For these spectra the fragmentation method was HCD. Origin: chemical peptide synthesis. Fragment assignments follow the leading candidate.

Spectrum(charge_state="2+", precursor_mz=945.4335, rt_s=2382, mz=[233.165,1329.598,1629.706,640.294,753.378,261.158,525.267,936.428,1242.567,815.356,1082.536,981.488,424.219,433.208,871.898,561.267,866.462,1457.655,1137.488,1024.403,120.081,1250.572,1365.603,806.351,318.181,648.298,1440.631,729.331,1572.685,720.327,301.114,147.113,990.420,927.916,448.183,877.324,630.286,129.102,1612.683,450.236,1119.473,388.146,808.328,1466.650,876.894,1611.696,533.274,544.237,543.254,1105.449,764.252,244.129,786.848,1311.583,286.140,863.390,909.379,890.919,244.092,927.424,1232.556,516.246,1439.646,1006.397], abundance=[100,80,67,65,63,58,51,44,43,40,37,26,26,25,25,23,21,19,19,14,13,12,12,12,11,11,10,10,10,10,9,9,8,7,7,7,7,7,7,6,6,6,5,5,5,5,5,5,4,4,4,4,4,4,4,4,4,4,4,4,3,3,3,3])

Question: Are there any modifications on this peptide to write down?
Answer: Yes; carbamidomethylation on C7.

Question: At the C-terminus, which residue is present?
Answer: Residue: lysine (K).

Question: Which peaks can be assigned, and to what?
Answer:
a2: 233.165
y11: 1329.598
b14: 1629.706
y5: 640.294
y6: 753.378
b2: 261.158
y4: 525.267
precursor-H2O++: 936.428
y10: 1242.567
y14++: 815.356
y9: 1082.536
y8: 981.488
y3: 424.219
b4: 433.208
y15++: 871.898
b5: 561.267
y7: 866.462
y12: 1457.655
b10: 1137.488
b9: 1024.403
imm F: 120.081
b11: 1250.572
b12: 1365.603
y14-H2O++: 806.351
b3: 318.181
b6: 648.298
y12-NH3: 1440.631
y12++: 729.331
y13: 1572.685
y12-H2O++: 720.327
int. GDQ: 301.114
y1: 147.113
b6-H2O: 630.286
y1-H2O: 129.102
b14-NH3: 1612.683
b10-H2O: 1119.473
int. GDQS: 388.146
b7: 808.328
b13: 1466.650
b14-H2O: 1611.696
a5: 533.274
b5-NH3: 544.237
b5-H2O: 543.254
y2-NH3: 244.129
y13++: 786.848
y11-H2O: 1311.583
int. IGD: 286.140
y15-NH3++: 863.390
b8: 909.379
int. DQ: 244.092
b11-H2O: 1232.556
y12-H2O: 1439.646
b9-H2O: 1006.397

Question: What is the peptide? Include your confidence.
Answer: FIGDQSC(cam)TDILDTYNK
Est. probability: 99%

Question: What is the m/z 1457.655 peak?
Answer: The identity of the m/z 1457.655 peak is y12: the last 12 residues (QSCTDILDTYNK), charge 1+.

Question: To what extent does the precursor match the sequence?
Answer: The calculated value is m/z 945.4329, and the resulting error is +0.6 ppm.

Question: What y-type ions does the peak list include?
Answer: y1, y3, y4, y5, y6, y7, y8, y9, y10, y11, y12, y13, y14 and y15.

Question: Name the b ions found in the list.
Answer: b2, b3, b4, b5, b6, b7, b8, b9, b10, b11, b12, b13 and b14.